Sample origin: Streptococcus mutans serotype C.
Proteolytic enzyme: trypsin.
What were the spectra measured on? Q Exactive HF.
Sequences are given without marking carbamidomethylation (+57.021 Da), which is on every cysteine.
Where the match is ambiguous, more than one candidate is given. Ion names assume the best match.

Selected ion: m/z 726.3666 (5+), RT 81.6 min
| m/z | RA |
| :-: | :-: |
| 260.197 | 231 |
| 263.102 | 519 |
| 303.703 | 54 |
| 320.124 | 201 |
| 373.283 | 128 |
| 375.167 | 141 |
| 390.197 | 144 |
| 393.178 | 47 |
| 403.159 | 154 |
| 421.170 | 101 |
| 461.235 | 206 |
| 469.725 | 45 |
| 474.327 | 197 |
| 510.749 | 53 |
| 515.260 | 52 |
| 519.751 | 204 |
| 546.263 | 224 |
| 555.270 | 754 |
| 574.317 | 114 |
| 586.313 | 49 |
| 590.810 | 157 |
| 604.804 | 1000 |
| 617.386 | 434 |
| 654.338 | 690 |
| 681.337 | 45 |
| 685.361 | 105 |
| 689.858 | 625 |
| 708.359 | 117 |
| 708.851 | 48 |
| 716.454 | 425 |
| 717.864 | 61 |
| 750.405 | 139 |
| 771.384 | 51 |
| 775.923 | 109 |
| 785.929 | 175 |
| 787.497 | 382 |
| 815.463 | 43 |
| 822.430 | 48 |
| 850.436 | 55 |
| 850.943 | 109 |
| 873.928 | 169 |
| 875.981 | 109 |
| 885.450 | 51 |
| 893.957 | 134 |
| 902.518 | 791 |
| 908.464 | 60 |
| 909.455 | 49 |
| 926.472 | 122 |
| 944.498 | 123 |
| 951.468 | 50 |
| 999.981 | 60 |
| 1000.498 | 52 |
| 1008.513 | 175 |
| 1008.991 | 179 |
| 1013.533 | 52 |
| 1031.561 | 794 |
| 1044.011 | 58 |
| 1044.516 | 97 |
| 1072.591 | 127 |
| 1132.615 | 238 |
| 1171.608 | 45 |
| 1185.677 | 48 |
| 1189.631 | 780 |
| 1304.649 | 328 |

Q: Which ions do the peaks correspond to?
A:
- 390.20: y(3)
- 461.24: y(4)
- 574.32: y(5)
- 815.46: y(7)
- 944.50: y(8)
- 1072.59: y(9)
- 1185.68: y(10)
- 750.41: y(13) 2+
- 785.93: y(14) 2+
- 850.44: y(15) 2+
- 893.96: y(16) 2+
- 951.47: y(17) 2+
- 1008.51: y(18) 2+
- 1044.01: y(19) 2+
- 515.26: b(5)
- 685.36: b(7)
- 822.43: b(8)
- 519.75: b(10) 2+
- 555.27: b(11) 2+
- 604.80: b(12) 2+
- 654.34: b(13) 2+
- 689.86: b(14) 2+
- 771.38: b(15) 2+
- 885.45: y(16)-NH3 2+
- 999.98: y(18)-NH3 2+
- 510.75: b(10)-H2O 2+
- 546.26: b(11)-H2O 2+
- 681.34: b(14)-NH3 2+
- 850.94: y(15) 2+ isotope
- 1044.52: y(19) 2+ isotope

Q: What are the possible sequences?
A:
* RATADVAHDTAVVAYANDSEAAENLKEQLLANEK | 0.99